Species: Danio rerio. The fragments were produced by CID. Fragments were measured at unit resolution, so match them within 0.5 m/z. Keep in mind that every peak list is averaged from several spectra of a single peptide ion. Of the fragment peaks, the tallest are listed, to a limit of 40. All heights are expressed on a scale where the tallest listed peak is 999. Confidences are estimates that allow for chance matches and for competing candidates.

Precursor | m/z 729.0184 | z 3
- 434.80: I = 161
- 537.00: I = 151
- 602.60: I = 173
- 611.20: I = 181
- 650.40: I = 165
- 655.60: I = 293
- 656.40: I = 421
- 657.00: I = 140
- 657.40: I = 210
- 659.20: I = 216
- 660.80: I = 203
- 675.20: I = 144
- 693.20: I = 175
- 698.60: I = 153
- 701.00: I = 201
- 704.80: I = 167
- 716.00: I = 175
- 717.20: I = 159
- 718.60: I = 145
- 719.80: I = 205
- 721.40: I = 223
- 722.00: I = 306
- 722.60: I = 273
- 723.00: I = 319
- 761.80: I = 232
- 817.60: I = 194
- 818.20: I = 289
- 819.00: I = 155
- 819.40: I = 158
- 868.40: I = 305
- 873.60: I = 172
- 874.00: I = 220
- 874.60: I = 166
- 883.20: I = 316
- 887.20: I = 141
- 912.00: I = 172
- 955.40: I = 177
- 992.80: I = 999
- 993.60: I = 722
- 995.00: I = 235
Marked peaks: y11++ (611.20); b12-H2O++ (650.40); y6 (656.40); b12++ (659.20); y12++ (660.80); y13++ (704.80); precursor-H2O+++ (723.00); y14++ (761.80); y8 (868.40); y16++ (883.20); b17-H2O++ (912.00); y9 (955.40); y18++ (992.80)
Rank 1: SLGYELDSVHESPDPVDAVR (99%)
Mods: none; Theoretical neutral mass: 2184.0335 Da; Cleavages seen: 9 of 19